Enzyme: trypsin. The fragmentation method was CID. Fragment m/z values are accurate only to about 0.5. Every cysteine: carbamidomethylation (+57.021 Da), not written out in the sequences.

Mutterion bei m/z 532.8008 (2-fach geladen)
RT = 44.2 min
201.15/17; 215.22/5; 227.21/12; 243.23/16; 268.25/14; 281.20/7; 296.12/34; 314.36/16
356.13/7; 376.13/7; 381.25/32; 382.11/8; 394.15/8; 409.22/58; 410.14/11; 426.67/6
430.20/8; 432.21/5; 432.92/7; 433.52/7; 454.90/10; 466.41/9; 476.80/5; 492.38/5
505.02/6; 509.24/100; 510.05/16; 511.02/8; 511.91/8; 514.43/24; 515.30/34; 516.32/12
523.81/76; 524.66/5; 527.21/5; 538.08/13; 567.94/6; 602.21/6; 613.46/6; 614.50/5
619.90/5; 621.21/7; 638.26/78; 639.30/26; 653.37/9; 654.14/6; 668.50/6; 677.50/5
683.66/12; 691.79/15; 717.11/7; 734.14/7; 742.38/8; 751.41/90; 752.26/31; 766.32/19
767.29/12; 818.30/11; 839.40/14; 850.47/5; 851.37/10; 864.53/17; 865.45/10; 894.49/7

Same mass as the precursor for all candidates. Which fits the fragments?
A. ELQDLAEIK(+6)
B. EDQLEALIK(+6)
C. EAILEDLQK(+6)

EAILEDLQK(+6) (C). Tally of matched b and y ions: 2 for A, 0 for B and 10 for C.

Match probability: 0.99
What each peak is: 509.24 y4; 751.41 y6; 638.26 y5; 523.81 precursor-H2O++; 409.22 b4-H2O; 296.12 b3-H2O; 752.26 y6 isotope; 639.30 y5 isotope; 766.32 b7-H2O; 201.15 b2; 864.53 y7; 314.36 b3; 510.05 y4 isotope; 410.14 b4-H2O isotope; 865.45 y7 isotope; 653.37 b6-H2O; 394.15 y3; 281.20 y2; 432.92 y7++; 894.49 b8-H2O; 492.38 y4-NH3